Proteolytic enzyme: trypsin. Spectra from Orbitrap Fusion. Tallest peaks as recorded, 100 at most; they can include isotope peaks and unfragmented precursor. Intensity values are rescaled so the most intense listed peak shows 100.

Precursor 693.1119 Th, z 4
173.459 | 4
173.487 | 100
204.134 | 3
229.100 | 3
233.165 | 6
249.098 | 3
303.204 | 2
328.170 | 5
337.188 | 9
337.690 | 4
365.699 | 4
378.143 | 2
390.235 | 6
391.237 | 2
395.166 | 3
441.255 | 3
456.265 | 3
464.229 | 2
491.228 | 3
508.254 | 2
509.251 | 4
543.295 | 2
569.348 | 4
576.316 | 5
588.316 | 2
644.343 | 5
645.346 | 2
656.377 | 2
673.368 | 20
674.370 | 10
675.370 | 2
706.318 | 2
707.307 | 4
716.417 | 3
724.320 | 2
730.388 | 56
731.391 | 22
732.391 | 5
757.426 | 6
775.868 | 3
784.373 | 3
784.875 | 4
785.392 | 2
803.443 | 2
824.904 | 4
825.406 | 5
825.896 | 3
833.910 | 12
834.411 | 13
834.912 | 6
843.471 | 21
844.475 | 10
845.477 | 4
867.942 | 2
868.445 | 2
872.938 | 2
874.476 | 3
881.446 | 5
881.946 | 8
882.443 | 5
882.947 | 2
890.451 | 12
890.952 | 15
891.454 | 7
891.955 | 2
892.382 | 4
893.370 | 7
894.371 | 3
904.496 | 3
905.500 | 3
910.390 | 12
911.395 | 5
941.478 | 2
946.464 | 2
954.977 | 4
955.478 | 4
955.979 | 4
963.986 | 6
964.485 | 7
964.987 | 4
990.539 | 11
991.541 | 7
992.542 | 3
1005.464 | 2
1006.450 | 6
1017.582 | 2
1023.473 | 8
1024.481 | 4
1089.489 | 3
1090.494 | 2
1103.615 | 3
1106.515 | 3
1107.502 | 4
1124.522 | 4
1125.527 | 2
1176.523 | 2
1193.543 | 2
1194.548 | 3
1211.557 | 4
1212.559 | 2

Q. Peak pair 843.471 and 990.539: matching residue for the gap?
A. Gap: 147.068 | Match: phenylalanine (F) | Residue mass: 147.068

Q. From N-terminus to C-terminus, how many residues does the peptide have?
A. 25 residues long.

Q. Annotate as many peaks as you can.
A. 204.134 -> y2, 229.100 -> PM internal, 249.098 -> b2-17, 303.204 -> y3, 328.170 -> PMV internal, 337.188 -> y6^2, 337.690 -> y6^2 isotope, 365.699 -> y7^2, 378.143 -> b3-17, 390.235 -> y4, 391.237 -> y4 isotope, 395.166 -> b3, 441.255 -> PMVL internal, 456.265 -> KPMV internal, 491.228 -> b4-17, 508.254 -> b4, 576.316 -> y5, 673.368 -> y6, 674.370 -> y6 isotope, 675.370 -> y6 2nd isotope, 706.318 -> b6-18, 707.307 -> b6-17, 724.320 -> b6, 730.388 -> y7, 731.391 -> y7 isotope, 732.391 -> y7 2nd isotope, 775.868 -> b14-17^2, 784.373 -> b14^2, 784.875 -> b14^2 isotope, 824.904 -> b15-18^2, 825.406 -> b15-18^2 isotope, 833.910 -> b15^2, 834.411 -> b15^2 isotope, 834.912 -> b15^2 2nd isotope, 843.471 -> y8, 844.475 -> y8 isotope, 845.477 -> y8 2nd isotope, 881.446 -> b16-18^2, 881.946 -> b16-17^2, 882.443 -> b16-17^2 isotope, 882.947 -> b16-17^2 2nd isotope, 890.451 -> b16^2, 890.952 -> b16^2 isotope, 891.454 -> b16^2 2nd isotope, 891.955 -> b16^2 3rd isotope, 892.382 -> b8-18, 893.370 -> b8-17, 894.371 -> b8-17 isotope, 910.390 -> b8, 911.395 -> b8 isotope, 954.977 -> b17-18^2, 955.478 -> b17-18^2 isotope, 955.979 -> b17-18^2 2nd isotope, 963.986 -> b17^2, 964.485 -> b17^2 isotope, 964.987 -> b17^2 2nd isotope, 990.539 -> y9, 991.541 -> y9 isotope, 992.542 -> y9 2nd isotope, 1005.464 -> b9-18, 1006.450 -> b9-17, 1023.473 -> b9, 1024.481 -> b9 isotope, 1103.615 -> y10, 1106.515 -> b10-18, 1107.502 -> b10-17, 1124.522 -> b10, 1125.527 -> b10 isotope, 1193.543 -> b11-18, 1194.548 -> b11-18 isotope, 1211.557 -> b11, 1212.559 -> b11 isotope

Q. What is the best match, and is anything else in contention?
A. QHEITDGEITSKPMVLFLGPWSVGK
Reliability: 99%
Could also be: none